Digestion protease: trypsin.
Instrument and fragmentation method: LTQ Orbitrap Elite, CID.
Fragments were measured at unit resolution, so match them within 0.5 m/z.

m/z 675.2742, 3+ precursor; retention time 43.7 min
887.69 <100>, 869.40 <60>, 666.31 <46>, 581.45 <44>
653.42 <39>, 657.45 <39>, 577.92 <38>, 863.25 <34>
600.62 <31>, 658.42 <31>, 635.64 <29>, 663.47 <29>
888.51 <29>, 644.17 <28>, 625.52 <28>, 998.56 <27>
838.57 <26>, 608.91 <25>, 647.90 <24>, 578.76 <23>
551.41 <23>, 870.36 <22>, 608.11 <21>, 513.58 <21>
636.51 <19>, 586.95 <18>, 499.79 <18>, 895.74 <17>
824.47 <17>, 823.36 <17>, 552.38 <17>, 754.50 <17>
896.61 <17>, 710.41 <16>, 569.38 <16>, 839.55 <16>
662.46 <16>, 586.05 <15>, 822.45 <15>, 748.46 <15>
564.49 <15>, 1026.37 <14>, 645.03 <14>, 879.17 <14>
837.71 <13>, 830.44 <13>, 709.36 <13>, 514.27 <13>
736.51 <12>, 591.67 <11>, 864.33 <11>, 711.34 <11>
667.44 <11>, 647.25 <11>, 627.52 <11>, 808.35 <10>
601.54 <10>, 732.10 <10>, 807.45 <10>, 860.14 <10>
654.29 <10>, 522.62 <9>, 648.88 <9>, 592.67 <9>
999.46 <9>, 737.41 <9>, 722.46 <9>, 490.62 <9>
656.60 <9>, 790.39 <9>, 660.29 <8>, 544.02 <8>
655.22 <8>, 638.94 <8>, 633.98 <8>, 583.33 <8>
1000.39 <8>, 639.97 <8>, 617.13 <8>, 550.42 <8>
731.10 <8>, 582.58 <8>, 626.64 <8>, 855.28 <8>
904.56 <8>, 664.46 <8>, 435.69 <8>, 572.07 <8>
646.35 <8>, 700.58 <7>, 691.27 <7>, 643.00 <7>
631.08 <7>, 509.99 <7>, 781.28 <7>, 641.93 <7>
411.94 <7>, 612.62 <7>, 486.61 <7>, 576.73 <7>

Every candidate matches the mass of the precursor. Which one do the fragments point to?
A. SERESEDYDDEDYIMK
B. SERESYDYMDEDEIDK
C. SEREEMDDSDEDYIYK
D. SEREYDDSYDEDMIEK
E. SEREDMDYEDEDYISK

Answer: E

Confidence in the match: almost certain, 99%
Marked peaks: y8++ at 499.79, y9++ at 581.45, y5 at 625.52, y5 13C at 626.64, y10++ at 638.94, b11++ at 700.58, b6 at 748.46, y6 at 754.50, b7 at 863.25, b7 13C at 864.33, y7 at 869.40, y7 13C at 870.36, y14++ at 904.56, y8 at 998.56, y8 13C at 999.46, b8 at 1026.37